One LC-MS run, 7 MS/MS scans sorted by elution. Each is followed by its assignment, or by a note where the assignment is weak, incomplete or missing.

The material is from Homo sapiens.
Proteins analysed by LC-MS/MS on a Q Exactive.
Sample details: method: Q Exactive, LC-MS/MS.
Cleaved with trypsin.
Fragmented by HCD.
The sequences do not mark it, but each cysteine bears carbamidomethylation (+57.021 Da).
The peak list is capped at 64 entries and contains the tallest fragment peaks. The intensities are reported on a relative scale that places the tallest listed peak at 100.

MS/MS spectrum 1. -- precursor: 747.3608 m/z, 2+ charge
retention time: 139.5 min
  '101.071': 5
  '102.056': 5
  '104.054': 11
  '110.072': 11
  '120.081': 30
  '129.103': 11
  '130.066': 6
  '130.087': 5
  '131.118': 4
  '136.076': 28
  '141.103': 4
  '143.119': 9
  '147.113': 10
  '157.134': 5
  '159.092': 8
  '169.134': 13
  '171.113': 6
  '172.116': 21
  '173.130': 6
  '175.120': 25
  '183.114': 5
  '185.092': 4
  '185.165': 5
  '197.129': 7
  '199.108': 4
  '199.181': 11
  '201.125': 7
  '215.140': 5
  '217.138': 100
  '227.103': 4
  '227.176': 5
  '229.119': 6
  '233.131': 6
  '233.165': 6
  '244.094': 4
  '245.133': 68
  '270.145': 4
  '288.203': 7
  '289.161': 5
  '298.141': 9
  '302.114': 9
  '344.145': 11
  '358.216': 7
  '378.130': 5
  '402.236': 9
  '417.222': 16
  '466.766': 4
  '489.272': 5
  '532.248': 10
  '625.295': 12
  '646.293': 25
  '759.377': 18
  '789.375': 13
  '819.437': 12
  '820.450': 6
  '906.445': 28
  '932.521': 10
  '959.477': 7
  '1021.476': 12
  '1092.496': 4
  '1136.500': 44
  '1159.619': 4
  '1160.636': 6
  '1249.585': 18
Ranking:
1. MLLN(+0.98)DFLNDQNR [firm]
Fragment assignments:
a(2)+: 217.138
b(2)+: 245.133
y(9)+: 1136.500
Imm-F: 120.081
y(7)+: 906.445
y(5)+: 646.293
y(1)+: 175.120
y(6)+: 759.377
y(10)+: 1249.585
y(3)+: 417.222
y(10)++: 625.295
y(8)+: 1021.476
Imm-M: 104.054
int. LN(+0.98)D: 344.145
y(4)+: 532.248
int. LN(+0.98)-CO: 201.125
b(3)+: 358.216
int. LN(+0.98): 229.119
Imm-Q: 101.071
int. N(+0.98)DF: 378.130
y(2)+: 289.161
int. DQ: 244.094
Further peaks fit a co-eluting peptide: LIHEPSAALLAYGIGQDSPTGK (3+, m/z 746.73): y(1)+ 147.113, b(2)+ 227.176, y(4)+ 402.236, y(5)+ 489.272, y(8)+ 789.375, b(8)+ 819.437, b(9)+ 932.521, y(10)+ 959.477

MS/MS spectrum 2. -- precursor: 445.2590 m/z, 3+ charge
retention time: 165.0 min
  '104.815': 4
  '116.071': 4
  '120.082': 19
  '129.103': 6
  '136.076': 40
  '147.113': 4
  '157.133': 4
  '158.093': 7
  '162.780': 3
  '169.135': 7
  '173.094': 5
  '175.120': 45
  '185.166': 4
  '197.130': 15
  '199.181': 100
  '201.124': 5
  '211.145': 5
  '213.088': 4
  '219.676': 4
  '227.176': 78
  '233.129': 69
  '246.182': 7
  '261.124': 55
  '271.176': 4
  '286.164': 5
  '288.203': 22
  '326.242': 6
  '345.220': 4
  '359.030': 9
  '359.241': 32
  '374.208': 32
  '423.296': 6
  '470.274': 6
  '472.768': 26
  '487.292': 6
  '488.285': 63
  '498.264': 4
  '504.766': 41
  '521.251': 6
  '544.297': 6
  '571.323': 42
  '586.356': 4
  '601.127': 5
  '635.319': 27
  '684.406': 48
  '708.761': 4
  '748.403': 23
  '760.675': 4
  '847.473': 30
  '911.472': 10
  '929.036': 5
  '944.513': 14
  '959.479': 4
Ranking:
1. LLVPYLM(+15.99)EAIR [firm]
Fragment assignments:
a(2)+: 199.181
b(2)+: 227.176
int. PY-CO: 233.129
y(4)+: 488.285
int. PY: 261.124
y(6)-CH4SO+: 684.406
y(1)+: 175.120
y(5)-CH4SO+: 571.323
y(8)++: 504.766
Imm-Y: 136.076
int. PYL: 374.208
y(3)+: 359.241
y(7)-CH4SO+: 847.473
y(5)+: 635.319
y(8)-CH4SO++: 472.768
y(6)+: 748.403
y(2)+: 288.203
int. VP: 197.130
y(7)+: 911.472
y(1)-NH3+: 158.093
int. VP-CO: 169.135
b(3)+: 326.242
y(4)-H2O+: 470.274
b(4)+: 423.296
b(5)+: 586.356
y(2)-NH3+: 271.176

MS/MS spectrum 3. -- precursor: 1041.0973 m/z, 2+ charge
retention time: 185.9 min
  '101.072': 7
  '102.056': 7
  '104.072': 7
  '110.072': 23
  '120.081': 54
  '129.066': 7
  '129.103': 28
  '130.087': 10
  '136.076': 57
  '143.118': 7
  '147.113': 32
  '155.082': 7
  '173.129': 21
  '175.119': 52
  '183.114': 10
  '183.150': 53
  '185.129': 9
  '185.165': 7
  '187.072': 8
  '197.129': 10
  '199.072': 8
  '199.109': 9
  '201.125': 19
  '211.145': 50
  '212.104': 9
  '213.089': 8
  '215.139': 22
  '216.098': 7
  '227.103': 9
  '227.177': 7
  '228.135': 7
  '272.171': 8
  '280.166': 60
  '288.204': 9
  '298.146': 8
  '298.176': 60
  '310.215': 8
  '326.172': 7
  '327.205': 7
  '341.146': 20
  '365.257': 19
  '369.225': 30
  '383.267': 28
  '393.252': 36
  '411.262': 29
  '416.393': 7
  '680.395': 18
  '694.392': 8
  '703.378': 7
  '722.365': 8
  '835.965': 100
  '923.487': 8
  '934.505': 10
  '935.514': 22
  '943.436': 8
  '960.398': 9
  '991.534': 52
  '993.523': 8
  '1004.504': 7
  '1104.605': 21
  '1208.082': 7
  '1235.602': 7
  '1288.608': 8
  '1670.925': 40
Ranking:
1. PLSIPN(+0.98)QLLLGPGPSNLPPR [tentative]
2. PLSIPNQ(+0.98)LLLGPGPSNLPPR [speculative]
Fragment assignments, assuming the first:
y(16)++: 835.965
b(3)+: 298.176
b(3)-H2O+: 280.166
a(2)+: 183.150
y(1)+: 175.119
y(10)+: 991.534
b(2)+: 211.145
y(16)+: 1670.925
b(4)-H2O+: 393.252
y(3)+: 369.225
b(4)+: 411.262
a(4)+: 383.267
int. LS-CO: 173.129
y(11)+: 1104.605
int. PN(+0.98)Q: 341.146
int. LS: 201.125
int. PN(+0.98)QLLL: 680.395
y(9)+: 934.505
int. LS-H2O: 183.114
int. GPG: 212.104
y(2)+: 272.171
int. PN(+0.98): 213.089
int. IPN(+0.98): 326.172
int. GP: 155.082
int. LL: 227.177
Imm-Q: 101.072
int. NL: 228.135

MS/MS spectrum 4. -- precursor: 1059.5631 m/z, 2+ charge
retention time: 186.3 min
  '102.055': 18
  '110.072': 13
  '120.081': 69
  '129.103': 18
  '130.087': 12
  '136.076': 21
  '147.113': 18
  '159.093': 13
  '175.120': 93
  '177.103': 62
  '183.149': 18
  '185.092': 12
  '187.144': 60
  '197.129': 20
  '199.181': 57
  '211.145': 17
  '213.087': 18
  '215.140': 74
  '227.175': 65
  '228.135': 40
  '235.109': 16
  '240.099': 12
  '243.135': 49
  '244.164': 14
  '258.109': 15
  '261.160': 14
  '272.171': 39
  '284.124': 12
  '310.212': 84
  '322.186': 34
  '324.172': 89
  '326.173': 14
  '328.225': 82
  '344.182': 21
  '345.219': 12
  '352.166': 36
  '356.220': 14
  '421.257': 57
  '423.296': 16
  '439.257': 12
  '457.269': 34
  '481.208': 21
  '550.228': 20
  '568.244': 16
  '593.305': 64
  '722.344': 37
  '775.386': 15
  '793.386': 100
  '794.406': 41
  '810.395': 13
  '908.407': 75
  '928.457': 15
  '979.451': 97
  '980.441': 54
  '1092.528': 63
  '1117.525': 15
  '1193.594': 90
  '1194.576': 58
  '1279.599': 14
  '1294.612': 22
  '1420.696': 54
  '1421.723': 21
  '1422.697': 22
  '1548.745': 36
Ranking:
1. LITLEQGK(+42.01)TLADAEGDVFR [firm]
Fragment assignments:
y(7)+: 793.386
y(9)+: 979.451
y(1)+: 175.120
y(11)+: 1193.594
b(3)-H2O+: 310.212
b(3)+: 328.225
y(8)+: 908.407
int. IT: 215.140
Imm-F: 120.081
b(2)+: 227.175
y(5)+: 593.305
y(10)+: 1092.528
int. IT-CO: 187.144
y(3)+: 421.257
a(2)+: 199.181
y(13)+: 1420.696
int. LE: 243.135
int. GK(+42.01): 228.135
y(6)+: 722.344
y(14)+: 1548.745
y(2)+: 322.186
int. ITLE: 457.269
int. TLE: 344.182
int. IT-H2O: 197.129
Imm-E: 102.055
b(4)-H2O+: 423.296
y(7)-H2O+: 775.386
int. EQ: 258.109
int. TLE-H2O: 326.173
int. EQ-H2O: 240.099

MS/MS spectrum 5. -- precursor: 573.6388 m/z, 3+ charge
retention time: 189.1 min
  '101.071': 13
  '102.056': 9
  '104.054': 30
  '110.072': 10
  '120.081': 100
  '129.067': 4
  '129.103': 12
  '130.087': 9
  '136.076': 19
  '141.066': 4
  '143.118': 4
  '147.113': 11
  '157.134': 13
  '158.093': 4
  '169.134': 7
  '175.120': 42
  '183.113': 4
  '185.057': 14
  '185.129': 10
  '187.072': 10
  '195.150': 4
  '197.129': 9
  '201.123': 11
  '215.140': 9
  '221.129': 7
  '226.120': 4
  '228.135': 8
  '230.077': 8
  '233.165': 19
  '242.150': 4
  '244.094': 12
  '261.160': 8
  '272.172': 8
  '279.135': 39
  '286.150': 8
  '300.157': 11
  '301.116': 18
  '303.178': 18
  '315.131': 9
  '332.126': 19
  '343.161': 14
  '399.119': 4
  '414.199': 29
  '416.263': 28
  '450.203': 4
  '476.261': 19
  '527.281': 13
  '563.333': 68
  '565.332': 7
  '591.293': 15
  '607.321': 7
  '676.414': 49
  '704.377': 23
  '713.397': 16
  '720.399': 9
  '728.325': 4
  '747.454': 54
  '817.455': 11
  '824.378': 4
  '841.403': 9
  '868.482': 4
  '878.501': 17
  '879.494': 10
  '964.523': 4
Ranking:
1. INDAIADQMALFIQR [firm]
Fragment assignments:
Imm-F: 120.081
y(4)+: 563.333
y(6)+: 747.454
y(5)+: 676.414
y(1)+: 175.120
Imm-M: 104.054
b(4)+: 414.199
y(3)+: 416.263
int. LF-CO: 233.165
int. NDA: 301.116
y(2)+: 303.178
y(7)+: 878.501
b(3)+: 343.161
Imm-Q: 101.071
b(5)+: 527.281
int. AI-CO: 157.134
int. DQ: 244.094
int. DAI: 300.157
int. AI: 185.129
int. DA: 187.072
b(8)+: 841.403
int. ADQ: 315.131
y(2)-NH3+: 286.150
int. LF: 261.160
int. ND: 230.077
b(2)+: 228.135
int. IQ: 242.150
b(8)-NH3+: 824.378
y(1)-NH3+: 158.093

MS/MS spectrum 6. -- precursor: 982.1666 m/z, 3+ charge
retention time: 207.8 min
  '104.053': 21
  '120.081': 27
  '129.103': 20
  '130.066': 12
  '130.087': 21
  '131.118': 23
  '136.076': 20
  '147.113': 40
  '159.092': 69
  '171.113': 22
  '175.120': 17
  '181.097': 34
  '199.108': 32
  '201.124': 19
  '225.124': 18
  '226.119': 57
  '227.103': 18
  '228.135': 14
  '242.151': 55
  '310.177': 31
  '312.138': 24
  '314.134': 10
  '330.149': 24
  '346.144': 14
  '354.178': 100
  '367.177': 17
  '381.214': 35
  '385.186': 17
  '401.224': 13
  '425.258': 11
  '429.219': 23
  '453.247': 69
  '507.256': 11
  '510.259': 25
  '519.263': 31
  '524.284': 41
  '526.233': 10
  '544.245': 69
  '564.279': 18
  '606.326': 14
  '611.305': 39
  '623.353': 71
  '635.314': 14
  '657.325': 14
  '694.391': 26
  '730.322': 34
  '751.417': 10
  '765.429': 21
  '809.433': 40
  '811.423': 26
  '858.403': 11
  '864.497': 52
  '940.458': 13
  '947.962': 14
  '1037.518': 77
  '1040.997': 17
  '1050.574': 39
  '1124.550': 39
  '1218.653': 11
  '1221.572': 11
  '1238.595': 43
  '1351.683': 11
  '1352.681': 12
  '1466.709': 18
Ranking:
1. IQPQQVAVWPTMVDINSPESLTEAYK [firm]
Fragment assignments:
int. QPQ: 354.178
y(9)+: 1037.518
int. PQQVAV: 623.353
Imm-W: 159.092
int. PTMVD: 544.245
int. PQQV: 453.247
int. QP: 226.119
b(2)+: 242.151
b(8)+: 864.497
y(11)+: 1238.595
int. PQQVA: 524.284
y(1)+: 147.113
y(10)+: 1124.550
b(9)+: 1050.574
y(5)+: 611.305
y(3)+: 381.214
int. PT-H2O: 181.097
int. PT: 199.108
y(2)+: 310.177
y(9)++: 519.263
b(6)+: 694.391
y(7)+: 811.423
y(4)+: 510.259
int. PTM: 330.149
int. PTM-H2O: 312.138
int. PTMV: 429.219
int. VA: 171.113
b(7)+: 765.429
y(1)-NH3+: 130.087
Imm-M: 104.053
Imm-Y: 136.076
y(1)-H2O+: 129.103
int. SL: 201.124
int. PE: 227.103
y(13)+: 1466.709
b(2)-NH3+: 225.124
y(18)++: 1040.997
int. WPT: 385.186
int. WPT-H2O: 367.177
y(17)++: 947.962
int. QV: 228.135
int. MVD: 346.144
int. PTMVDI: 657.325
y(8)+: 940.458
y(12)+ 13C: 1352.681
y(11)-NH3+: 1221.572
y(12)+: 1351.683
int. SPE: 314.134

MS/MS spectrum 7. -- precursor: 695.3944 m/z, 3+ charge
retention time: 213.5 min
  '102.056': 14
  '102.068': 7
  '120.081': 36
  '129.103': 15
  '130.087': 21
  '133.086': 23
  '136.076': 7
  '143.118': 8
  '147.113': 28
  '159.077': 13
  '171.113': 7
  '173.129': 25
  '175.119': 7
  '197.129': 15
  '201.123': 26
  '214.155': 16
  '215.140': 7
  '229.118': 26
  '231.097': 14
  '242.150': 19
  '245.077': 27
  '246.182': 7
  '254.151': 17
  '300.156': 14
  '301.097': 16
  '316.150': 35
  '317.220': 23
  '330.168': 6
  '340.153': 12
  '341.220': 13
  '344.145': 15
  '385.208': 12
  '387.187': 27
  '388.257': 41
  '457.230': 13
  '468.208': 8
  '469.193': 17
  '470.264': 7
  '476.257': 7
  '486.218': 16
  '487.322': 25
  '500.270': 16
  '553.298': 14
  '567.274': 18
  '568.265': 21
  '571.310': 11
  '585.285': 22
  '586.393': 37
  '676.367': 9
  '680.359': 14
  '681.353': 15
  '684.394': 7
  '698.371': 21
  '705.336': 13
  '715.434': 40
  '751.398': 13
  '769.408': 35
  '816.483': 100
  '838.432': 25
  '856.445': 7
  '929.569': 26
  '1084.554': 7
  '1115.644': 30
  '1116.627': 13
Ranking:
1. QLDEVLASIDALTEVVAAVK [firm]
Fragment assignments:
y(8)+: 816.483
y(4)+: 388.257
y(7)+: 715.434
y(6)+: 586.393
int. SID: 316.150
b(7)+: 769.408
y(11)+: 1115.644
y(1)+: 147.113
int. DE: 245.077
int. ASID: 387.187
int. LD: 229.118
y(9)+: 929.569
int. SI: 201.123
y(5)+: 487.322
int. SI-CO: 173.129
b(8)-H2O+: 838.432
y(3)+: 317.220
b(5)+: 585.285
b(6)+: 698.371
y(1)-NH3+: 130.087
b(5)-NH3+: 568.265
b(2)+: 242.150
b(5)-H2O+: 567.274
b(4)-NH3+: 469.193
a(2)+: 214.155
b(4)+: 486.218
int. DEV: 344.145
y(1)-H2O+: 129.103
b(6)-NH3+: 681.353
int. LT-H2O: 197.129
Imm-E: 102.056
b(6)-H2O+: 680.359
int. IDA: 300.156
int. TE: 231.097
b(7)-H2O+: 751.398
int. LDEV: 457.230
int. VVAA: 341.220
int. AS: 159.077
b(3)-NH3+: 340.153
b(4)-H2O+: 468.208
int. VA-CO: 143.118
y(2)+: 246.182
b(8)+: 856.445
int. VA: 171.113
int. LT: 215.140
b(10)+: 1084.554
int. TEV: 330.168